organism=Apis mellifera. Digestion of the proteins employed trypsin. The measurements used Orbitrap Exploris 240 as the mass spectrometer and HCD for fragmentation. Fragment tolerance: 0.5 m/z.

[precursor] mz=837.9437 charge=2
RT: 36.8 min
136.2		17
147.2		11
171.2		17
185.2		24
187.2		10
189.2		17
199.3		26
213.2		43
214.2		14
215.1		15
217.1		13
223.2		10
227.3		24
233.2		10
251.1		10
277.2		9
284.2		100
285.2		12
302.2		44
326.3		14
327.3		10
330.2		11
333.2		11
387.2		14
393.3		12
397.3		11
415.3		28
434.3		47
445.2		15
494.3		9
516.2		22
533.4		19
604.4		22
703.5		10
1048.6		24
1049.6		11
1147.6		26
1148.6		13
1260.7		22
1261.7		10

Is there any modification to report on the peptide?
No, nothing to report.

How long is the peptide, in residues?
16 residues in total.

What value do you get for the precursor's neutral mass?
Taking the proton mass 1.00728 off the m/z and then multiplying by 2 gives 1673.873 Da.

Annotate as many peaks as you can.
147.2 y1, 171.2 b2-H2O, 189.2 b2, 284.2 b3-H2O, 302.2 b3, 333.2 y3, 397.3 b4-H2O, 415.3 b4, 434.3 y4, 533.4 y5, 604.4 y6, 703.5 y7, 1048.6 y10, 1049.6 y10 isotope, 1147.6 y11, 1148.6 y11 isotope, 1260.7 y12, 1261.7 y12 isotope

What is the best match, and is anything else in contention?
1) STLILVDDDVAVTGEK (99%)

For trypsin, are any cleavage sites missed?
The peptide contains none.